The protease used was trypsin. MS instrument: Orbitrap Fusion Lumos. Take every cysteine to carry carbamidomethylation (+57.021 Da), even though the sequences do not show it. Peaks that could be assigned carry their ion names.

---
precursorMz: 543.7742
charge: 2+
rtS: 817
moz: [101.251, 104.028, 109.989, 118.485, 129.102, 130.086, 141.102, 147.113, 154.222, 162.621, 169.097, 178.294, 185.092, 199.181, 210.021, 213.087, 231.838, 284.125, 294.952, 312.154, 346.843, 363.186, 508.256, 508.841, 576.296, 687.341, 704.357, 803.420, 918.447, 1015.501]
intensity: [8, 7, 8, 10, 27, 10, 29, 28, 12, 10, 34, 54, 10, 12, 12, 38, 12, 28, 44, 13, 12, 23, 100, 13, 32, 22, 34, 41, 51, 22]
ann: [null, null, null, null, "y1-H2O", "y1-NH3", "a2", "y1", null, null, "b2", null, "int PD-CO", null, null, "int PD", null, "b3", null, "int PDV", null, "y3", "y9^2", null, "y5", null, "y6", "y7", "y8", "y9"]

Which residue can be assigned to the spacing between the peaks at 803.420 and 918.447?
For a gap of 115.027, the match is aspartate (D), with residue mass 115.027.

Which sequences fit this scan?
  APDVQNVSEK | high, 99%